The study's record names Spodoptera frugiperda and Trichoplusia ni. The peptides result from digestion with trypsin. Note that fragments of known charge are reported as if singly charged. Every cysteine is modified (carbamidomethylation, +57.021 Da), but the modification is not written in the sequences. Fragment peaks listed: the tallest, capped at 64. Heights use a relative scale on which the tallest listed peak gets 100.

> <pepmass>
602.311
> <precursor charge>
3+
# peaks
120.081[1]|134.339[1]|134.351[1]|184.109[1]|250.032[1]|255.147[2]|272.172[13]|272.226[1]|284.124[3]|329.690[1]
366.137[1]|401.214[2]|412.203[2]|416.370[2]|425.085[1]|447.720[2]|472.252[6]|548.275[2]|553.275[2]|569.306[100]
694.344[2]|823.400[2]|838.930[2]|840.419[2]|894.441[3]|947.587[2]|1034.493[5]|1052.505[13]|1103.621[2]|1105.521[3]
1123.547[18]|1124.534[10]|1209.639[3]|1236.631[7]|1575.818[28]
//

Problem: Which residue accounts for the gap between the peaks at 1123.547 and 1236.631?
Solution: The distance between the peaks is 113.084, which fits the residue mass of leucine or isoleucine (L/I), 113.084.

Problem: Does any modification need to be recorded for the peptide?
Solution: No, nothing to report.

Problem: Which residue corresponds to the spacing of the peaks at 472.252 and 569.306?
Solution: The peaks are 97.054 apart, matching proline (P) with residue mass 97.053.

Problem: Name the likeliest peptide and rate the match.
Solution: {"AGTPLRDEPDALPAEPR": 0.99}

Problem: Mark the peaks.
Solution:
m/z 272.172: y2 +PR
m/z 401.214: y3 +E
m/z 472.252: y4 +A
m/z 569.306: y5 +P
m/z 1575.818: y14
m/z 838.930: y15++ +T
m/z 840.419: b8
m/z 1052.505: b10 +PD
m/z 1123.547: b11 +A
m/z 1236.631: b12 +L
m/z 255.147: y2-NH3
m/z 694.344: b7-NH3
m/z 823.400: b8-NH3
m/z 412.203: b8-NH3++
m/z 1034.493: b10-H2O
m/z 1105.521: b11-H2O
m/z 553.275: b11-H2O++
m/z 284.124: internal PDA

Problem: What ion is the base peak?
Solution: m/z 569.306 is y5: the last 5 residues (PAEPR), charge 1+.

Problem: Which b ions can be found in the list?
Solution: b8, b10, b11 and b12.